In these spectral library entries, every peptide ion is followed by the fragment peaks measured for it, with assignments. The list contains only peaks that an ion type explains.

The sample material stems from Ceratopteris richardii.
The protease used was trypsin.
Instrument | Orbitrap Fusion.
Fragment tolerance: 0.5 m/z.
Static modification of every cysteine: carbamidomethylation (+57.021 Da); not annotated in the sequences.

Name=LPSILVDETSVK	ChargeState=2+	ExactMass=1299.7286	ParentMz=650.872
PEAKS
#1 383.27 / 155 a4
#2 393.12 / 165 b4-H2O
#3 411.29 / 189 b4
#4 434.22 / 118 y4
#5 563.25 / 136 y5
#6 594.52 / 919 y11²⁺
#7 623.25 / 164 b6
#8 641.94 / 999 p-H2O²⁺
#9 678.21 / 254 y6
#10 777.35 / 545 y7
#11 890.41 / 457 y8
#12 891.41 / 259 y8 13C
#13 1003.49 / 188 y9
#14 1090.66 / 482 y10
#15 1091.67 / 311 y10 13C
Confidence: very high

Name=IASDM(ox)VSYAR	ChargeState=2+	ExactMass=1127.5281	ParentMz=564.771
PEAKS
#1 175.02 / 49 y1
#2 185.16 / 34 b2
#3 272.11 / 63 b3
#4 409.06 / 57 y3
#5 472.59 / 271 y8²⁺
#6 496.16 / 97 y4
#7 534.29 / 91 b5
#8 555.68 / 999 p-H2O²⁺
#9 595.30 / 38 y5
#10 742.23 / 47 y6
#11 944.16 / 282 y8
#12 945.21 / 151 y8 13C
Confidence: very high

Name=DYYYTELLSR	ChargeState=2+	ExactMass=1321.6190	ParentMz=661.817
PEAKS
#1 251.13 / 258 a2
#2 262.17 / 230 y2
#3 279.06 / 183 b2
#4 375.21 / 402 y3
#5 442.03 / 267 b3
#6 488.25 / 214 y4
#7 600.23 / 89 y5-NH3
#8 617.31 / 113 y5
#9 652.96 / 999 p-H2O²⁺
#10 706.36 / 234 b5
#11 718.50 / 241 y6
#12 817.30 / 118 b6-H2O
#13 835.31 / 91 b6
#14 881.49 / 503 y7
#15 882.47 / 367 y7 13C
#16 948.38 / 309 b7
#17 1043.53 / 77 b8-H2O
#18 1044.50 / 564 y8
#19 1045.64 / 411 y8 13C
#20 1061.40 / 394 b8
Confidence: very high

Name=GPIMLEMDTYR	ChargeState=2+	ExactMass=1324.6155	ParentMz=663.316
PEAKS
#1 399.20 / 170 b4
#2 554.40 / 245 y4
#3 586.48 / 211 y9²⁺
#4 623.40 / 160 b6-H2O
#5 641.18 / 454 b6
#6 654.45 / 999 p-H2O²⁺
#7 685.32 / 415 y5
#8 754.37 / 182 b7-H2O
#9 772.40 / 222 b7
#10 814.42 / 637 y6
#11 815.45 / 307 y6 13C
#12 927.48 / 591 y7
#13 928.46 / 308 y7 13C
#14 1058.44 / 335 y8
#15 1151.40 / 148 b10
Confidence: very high

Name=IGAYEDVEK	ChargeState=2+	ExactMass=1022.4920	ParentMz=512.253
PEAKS
#1 171.09 / 203 b2
#2 242.06 / 168 b3
#3 276.11 / 63 y2
#4 375.13 / 85 y3
#5 377.18 / 96 a4
#6 427.21 / 117 y7²⁺
#7 490.05 / 231 y4
#8 491.06 / 59 y4 13C
#9 503.39 / 912 p-H2O²⁺
#10 619.22 / 368 y5
#11 620.14 / 123 y5 13C
#12 782.30 / 782 y6
#13 783.34 / 325 y6 13C
#14 853.33 / 855 y7
#15 854.29 / 451 y7 13C
#16 877.41 / 95 b8
#17 878.43 / 46 b8 13C
#18 910.35 / 999 y8
#19 911.36 / 293 y8 13C
Confidence: very high